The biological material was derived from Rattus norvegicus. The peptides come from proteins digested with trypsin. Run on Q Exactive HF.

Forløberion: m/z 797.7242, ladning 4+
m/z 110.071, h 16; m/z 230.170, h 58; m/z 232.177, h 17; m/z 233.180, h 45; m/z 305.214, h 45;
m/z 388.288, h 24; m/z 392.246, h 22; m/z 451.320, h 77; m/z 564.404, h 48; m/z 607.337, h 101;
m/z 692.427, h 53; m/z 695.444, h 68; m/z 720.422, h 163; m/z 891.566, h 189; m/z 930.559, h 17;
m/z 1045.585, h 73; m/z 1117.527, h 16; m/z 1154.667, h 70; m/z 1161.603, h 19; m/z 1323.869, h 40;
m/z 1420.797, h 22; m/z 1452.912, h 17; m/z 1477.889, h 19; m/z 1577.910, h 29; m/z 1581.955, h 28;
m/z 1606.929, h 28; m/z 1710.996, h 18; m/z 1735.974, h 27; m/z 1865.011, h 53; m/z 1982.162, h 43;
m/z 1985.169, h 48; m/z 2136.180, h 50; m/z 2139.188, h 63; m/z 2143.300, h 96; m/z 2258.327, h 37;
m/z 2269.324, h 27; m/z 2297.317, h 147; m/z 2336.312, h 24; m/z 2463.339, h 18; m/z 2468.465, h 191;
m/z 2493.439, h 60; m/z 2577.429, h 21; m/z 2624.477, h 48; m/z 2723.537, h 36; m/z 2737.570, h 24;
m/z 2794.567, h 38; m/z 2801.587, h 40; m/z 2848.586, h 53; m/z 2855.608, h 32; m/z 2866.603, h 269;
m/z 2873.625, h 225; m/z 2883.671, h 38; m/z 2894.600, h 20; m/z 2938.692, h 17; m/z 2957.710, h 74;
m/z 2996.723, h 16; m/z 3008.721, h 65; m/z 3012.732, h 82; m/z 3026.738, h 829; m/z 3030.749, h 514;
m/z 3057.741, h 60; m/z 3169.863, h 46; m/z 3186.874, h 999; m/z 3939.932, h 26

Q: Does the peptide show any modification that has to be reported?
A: Yes, the peptide carries a TMTpro tag on the N-terminus, a TMTpro tag on K8, a TMTpro tag on K12 and a TMTpro tag on K17.

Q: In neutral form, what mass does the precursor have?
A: Result 3186.868 Da; calc: (m/z − 1.00728) × 4.

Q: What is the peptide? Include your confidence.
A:
  (tmtpro)-STNIPIDK(tmtpro)EEEK(tmtpro)PVMLK(tmtpro) | confident

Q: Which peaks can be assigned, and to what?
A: 2468.47 y13, 891.57 y5, 720.42 b4, 2297.32 b12, 607.34 b3, 2143.30 y10, 451.32 y1, 1045.59 b7, 695.44 y3, 2493.44 b14, 692.43 a4, 1865.01 b11, 564.40 y2, 2624.48 b15, 305.21 tag ion, 1323.87 y6, 2258.33 y11, 1581.96 y8, 1606.93 b9, 1735.97 b10, 2269.32 a12, 2737.57 b16, 392.25 b1, 1477.89 b8, 1711.00 y9, 1452.91 y7, 930.56 b6

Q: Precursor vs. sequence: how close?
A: Calc. m/z 797.7243, error -0.1 ppm.

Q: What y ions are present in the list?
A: y1, y2, y3, y5, y6, y7, y8, y9, y10, y11 and y13.